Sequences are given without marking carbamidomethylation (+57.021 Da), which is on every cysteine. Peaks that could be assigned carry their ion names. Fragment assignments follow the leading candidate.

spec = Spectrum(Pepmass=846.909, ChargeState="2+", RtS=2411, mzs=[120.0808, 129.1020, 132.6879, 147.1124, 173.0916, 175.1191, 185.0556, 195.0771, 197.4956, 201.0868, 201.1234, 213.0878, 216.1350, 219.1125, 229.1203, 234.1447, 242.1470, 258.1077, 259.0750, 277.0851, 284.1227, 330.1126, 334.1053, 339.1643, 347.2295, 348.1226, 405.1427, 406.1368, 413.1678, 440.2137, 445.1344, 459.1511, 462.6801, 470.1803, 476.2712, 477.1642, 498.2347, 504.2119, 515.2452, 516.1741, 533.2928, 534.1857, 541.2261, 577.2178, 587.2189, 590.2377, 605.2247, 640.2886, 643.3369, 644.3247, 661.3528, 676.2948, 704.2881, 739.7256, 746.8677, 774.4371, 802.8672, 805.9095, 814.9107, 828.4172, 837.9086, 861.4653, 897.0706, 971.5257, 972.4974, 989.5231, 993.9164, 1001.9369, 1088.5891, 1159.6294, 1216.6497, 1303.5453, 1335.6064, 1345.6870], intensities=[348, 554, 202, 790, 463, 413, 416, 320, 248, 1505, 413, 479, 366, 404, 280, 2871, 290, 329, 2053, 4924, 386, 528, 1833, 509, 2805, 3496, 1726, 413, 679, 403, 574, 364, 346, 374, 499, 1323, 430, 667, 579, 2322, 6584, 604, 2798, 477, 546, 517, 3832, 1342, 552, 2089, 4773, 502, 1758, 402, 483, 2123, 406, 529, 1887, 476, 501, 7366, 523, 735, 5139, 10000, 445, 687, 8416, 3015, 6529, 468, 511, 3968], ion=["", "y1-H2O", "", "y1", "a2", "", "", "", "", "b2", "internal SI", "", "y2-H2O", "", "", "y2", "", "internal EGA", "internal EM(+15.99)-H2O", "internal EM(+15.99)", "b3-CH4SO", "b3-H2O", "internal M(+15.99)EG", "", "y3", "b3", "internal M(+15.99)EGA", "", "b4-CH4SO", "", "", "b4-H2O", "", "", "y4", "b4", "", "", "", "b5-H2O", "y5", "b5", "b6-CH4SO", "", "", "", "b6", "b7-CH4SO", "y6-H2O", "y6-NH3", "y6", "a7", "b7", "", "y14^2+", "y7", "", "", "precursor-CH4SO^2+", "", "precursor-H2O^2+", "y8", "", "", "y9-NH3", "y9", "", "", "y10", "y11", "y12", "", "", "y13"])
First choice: AEM(+15.99)EGAVQSIQGELSK (secure)
Mods: oxidation on M3
Molecular formula: C69H117N19O28S
Matched intensity: 88%
Bonds covered: 14 of 15
Protein match: Caveolae-associated protein 1 (CAVIN1, Q6NZI2)
Stretches of unproven order: A1-E2

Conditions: The sample was obtained from Homo sapiens. The data were collected using HCD fragmentation.